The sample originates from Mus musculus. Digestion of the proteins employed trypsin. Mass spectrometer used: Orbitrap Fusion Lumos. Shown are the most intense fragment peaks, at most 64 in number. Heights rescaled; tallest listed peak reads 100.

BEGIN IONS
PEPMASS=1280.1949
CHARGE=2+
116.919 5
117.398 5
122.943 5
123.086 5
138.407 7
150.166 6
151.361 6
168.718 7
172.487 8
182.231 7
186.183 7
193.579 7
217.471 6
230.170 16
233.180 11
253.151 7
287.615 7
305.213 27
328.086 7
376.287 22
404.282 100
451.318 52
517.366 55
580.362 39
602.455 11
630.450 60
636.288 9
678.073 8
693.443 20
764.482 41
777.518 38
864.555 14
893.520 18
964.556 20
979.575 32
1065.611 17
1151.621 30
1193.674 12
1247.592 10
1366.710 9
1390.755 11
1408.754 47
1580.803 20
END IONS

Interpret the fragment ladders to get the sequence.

The uncharged mass of the precursor at m/z 1280.1949 (2+) is 2558.375 Da.

y ladder from the C-terminus, baseline water + proton = 19.018:
y1 451.318: +432.300 = K(+304.21)
y2 580.362: +129.044 = E
y3 693.443: +113.081 = L/I
y4 764.482: +71.039 = A
y5 893.520: +129.038 = E
y6 964.556: +71.036 = A
y7 1065.611: +101.055 = T
y? 1193.674: +128.063 = a gap that could be Q, or A + G
y? 1408.754: +215.080 = a gap that could be N + T, or Q + S
y? 1580.803: +172.049 = a gap that could be D + G
The last y ion falls 978.58 short of MH+, which corresponds to a gap that this step does not resolve

b ladder as read from the N-terminus, with a proton (1.007) as the base:
b1 404.282: +403.275 = V with the terminal +304.21
b2 517.366: +113.084 = L/I
b3 630.450: +113.084 = L/I
b4 777.518: +147.068 = F
b5 864.555: +87.037 = S
b6 979.575: +115.020 = D
b8 1151.621: +172.046 = a gap that could be D + G
b10 1366.710: +215.089 = a gap that could be N + T, or Q + S

These singly charged ions give only part of the sequence: (tmtpro)-VLLFSD(172.046 Da)(215.089 Da)(128.063 Da)TAEALEK(tmtpro). L stands for leucine or isoleucine, which have the same mass.

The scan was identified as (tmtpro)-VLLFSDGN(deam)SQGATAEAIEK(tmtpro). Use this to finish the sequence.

172.046 = GN(deam) (calculated 172.048)
215.089 = SQ (calculated 215.091)
128.063 = GA (calculated 128.059)
Total: 2558.372 Da calculated, 2558.375 Da from the precursor.

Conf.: secure, 99%
Peak assignments: 305.21 tag ion; 376.29 a1; 404.28 b1; 451.32 y1; 517.37 b2; 580.36 y2; 602.46 a3; 630.45 b3; 693.44 y3; 764.48 y4; 777.52 b4; 864.56 b5; 893.52 y5; 964.56 y6; 979.58 b6; 1065.61 y7; 1151.62 b8; 1193.67 y9; 1366.71 b10; 1390.76 y11-H2O; 1408.75 y11; 1580.80 y13